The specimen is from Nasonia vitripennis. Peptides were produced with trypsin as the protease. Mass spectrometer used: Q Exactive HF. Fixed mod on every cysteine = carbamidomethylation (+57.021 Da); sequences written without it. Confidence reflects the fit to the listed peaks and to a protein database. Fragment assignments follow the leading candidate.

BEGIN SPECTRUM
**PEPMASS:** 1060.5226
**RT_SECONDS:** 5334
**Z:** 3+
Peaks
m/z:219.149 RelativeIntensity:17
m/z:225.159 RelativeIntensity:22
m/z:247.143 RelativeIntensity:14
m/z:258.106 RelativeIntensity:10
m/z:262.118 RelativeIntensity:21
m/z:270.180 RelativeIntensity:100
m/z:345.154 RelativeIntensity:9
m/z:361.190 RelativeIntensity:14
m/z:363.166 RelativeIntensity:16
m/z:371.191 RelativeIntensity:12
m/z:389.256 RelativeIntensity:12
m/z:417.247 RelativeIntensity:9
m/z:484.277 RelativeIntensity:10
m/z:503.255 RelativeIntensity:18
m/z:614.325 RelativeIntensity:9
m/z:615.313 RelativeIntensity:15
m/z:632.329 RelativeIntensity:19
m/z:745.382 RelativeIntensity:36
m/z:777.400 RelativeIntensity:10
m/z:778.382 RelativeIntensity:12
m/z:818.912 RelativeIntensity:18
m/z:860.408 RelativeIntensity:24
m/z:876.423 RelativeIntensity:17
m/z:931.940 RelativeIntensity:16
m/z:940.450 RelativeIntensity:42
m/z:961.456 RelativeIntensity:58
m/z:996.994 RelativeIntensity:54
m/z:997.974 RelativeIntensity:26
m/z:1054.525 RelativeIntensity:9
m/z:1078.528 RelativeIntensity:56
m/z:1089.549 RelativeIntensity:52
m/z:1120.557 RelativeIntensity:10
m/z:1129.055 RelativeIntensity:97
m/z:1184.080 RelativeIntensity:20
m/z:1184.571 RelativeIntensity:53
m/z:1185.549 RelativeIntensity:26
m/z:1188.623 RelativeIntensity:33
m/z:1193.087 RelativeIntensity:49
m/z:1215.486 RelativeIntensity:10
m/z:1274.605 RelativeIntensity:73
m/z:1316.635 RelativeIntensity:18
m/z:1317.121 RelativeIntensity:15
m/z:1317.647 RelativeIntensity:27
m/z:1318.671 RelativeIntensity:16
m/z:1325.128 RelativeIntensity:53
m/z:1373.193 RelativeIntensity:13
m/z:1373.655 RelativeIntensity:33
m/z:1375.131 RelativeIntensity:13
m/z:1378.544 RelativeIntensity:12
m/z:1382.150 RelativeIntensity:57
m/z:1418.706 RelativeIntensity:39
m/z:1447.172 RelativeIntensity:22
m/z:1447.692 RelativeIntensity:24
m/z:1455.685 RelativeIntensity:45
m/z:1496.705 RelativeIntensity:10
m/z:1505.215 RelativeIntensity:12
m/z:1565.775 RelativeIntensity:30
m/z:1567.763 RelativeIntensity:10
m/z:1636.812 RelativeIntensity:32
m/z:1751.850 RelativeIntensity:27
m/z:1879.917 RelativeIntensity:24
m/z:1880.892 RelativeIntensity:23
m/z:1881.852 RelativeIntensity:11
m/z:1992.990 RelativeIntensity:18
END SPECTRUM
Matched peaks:
* 503.255 = y4
* 745.382 = y6 +LE
* 860.408 = y7 +D
* 961.456 = y8 +T
* 1089.549 = y9 +K
* 1188.623 = y10 +V
* 1317.647 = y11 +E
* 1418.706 = y12 +T
* 1565.775 = y13 +F
* 1636.812 = y14 +A
* 818.912 = y14++
* 1751.850 = y15 +D
* 876.423 = y15++
* 1879.917 = y16 +Q
* 940.450 = y16++
* 1992.990 = y17 +L
* 996.994 = y17++
* 1078.528 = y18++ +Y
* 1129.055 = y19++ +T
* 1193.087 = y20++ +Q
* 1274.605 = y21++ +Y
* 1325.128 = y22++ +T
* 1382.150 = y23++ +N
* 1455.685 = y24++ +F
* 1505.215 = y25++ +V
* 270.180 = b3 +AVV
* 417.247 = b4 +F
* 632.329 = b6 +NT
* 931.940 = y16-NH3++
* 1184.080 = y20-H2O++
* 1184.571 = y20-NH3++
* 1316.635 = y22-NH3++
* 1373.655 = y23-NH3++
* 1447.172 = y24-NH3++
* 1496.705 = y25-NH3++
* 614.325 = b6-H2O
* 615.313 = b6-NH3
* 777.400 = b7-H2O
* 778.382 = b7-NH3
* 389.256 = a4
* 1054.525 = p-H2O+++
* 219.149 = internal-VF-CO
* 247.143 = internal-VF
* 258.106 = internal-EQ
* 262.118 = internal-FN
* 345.154 = internal-FNT-H2O
* 363.166 = internal-FNT
* 371.191 = internal-LEQ
Peptide: AVVFNTYQTYLQDAFTEVKTDLEQAER, 0.99
Formula: C142H215N35O48
Precursor mass error: +0.0 ppm
Intensity explained: 85%
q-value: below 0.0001